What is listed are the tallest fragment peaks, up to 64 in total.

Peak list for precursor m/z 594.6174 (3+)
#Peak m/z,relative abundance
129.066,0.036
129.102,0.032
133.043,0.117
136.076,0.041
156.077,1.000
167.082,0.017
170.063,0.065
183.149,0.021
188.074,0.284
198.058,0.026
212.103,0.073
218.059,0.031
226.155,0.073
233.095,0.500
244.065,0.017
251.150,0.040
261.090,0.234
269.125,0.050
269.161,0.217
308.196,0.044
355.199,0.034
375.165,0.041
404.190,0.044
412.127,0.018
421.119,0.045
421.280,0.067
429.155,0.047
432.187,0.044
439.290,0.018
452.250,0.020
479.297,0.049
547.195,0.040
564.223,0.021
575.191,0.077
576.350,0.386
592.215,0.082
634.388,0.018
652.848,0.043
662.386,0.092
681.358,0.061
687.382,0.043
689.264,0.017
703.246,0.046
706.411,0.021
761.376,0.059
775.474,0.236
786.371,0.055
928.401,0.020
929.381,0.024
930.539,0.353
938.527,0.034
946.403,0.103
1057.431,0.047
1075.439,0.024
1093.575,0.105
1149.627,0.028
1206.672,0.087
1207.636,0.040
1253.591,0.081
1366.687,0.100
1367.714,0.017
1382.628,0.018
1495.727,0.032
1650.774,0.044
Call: MEC[Carbamidomethyl]GPNYPKEPPIIH
Est. probability: 99%
Not ruled out: nothing close
Precursor error: +1.5 ppm
Cleavages seen: 10 of 14
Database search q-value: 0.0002
Protein match: UBC core domain-containing protein (SMACR_03355, A0A8S8ZEU0)
Residues: 142-156
Species: Sordaria macrospora
Observed mass: 1780.830 Da
Residues the ladder does not order: N6-Y7, P8-E10, P12-I13
Fragment assignments:
y1 156.077
a2 233.095
y5 576.350
y8 930.539
b2 261.090
y2 269.161
imm(C(cam)) 133.043
internal-PKEPPI 662.386
b5 575.191
internal-PK 226.155
internal-PN 212.103
internal-PPII 421.280
y12^2+ 681.358
y13^2+ 761.376
internal-GPN 269.125
y4 479.297
internal-C[Carbamidomethyl]GPN 429.155
b3 421.119
internal-PPI 308.196
internal-GPNY 432.187
y14 1650.774
y6-H2O 687.382
y11^2+ 652.848
internal-PNY 375.165
imm(Y) 136.076
a5 547.195
y10 1207.636
y2-H2O 251.150
internal-PKE 355.199
internal-C[Carbamidomethyl]G 218.059
internal-PKEP 452.250

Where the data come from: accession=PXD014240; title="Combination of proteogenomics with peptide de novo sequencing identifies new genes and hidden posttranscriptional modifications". Sample: Sordaria macrospora. Sample details: strain: R19027 (wild type); genotype: wild type; genome: PRJNA391581; material: mycelium; time: 7 days; medium: BMM liquid medium; method: trypsin digestion, pH 8. The enzyme used for digestion was trypsin.